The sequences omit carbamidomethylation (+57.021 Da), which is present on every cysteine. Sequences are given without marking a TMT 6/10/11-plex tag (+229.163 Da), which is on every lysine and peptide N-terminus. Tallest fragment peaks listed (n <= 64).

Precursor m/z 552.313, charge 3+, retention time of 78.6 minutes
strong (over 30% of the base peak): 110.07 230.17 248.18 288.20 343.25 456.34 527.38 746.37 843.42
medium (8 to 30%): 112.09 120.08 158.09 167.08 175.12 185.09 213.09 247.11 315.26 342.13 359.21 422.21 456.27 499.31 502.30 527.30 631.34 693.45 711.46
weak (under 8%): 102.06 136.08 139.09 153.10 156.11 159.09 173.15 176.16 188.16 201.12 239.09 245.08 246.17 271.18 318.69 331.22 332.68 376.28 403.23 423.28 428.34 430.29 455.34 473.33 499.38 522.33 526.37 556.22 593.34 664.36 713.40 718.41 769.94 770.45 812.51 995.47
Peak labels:
- 175.12: y1
- 288.20: y2
- 403.23: y3
- 502.30: y4
- 631.34: y5
- 746.37: y6
- 843.42: y7
- 422.21: y7²⁺
- 343.25: b1
- 456.34: b2
- 527.38: b3
- 711.46: b5
- 812.51: b6
- 158.09: y1-NH3
- 271.18: y2-NH3
- 693.45: b5-H2O
- 315.26: a1
- 428.34: a2
- 499.38: a3
- 167.08: int(PS-H2O)
- 185.09: int(PS)
- 213.09: int(PD)
- 245.08: int(DE)
- 342.13: int(PDE)
- 556.22: int(PDEVD)
- 102.06: imm(E)
- 112.09: imm(R-NH3)
- 230.17: intact tag
Proposed peptide: LLAPSTPDEVDLR, very high
Modified residues: only the fixed ones | Formula: C70[13C]4H124N17[15N]O24 | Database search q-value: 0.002 | Protein: Inter-alpha-trypsin inhibitor heavy chain 4 (ITIH4, A0ABI7XZM6) | Species: Felis catus | Termini: one end was not made by the enzyme

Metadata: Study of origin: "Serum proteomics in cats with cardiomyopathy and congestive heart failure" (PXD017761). The sample material stems from Felis catus. The sample: material: serum. Digest: trypsin. Mass spectrometer used: Q Exactive.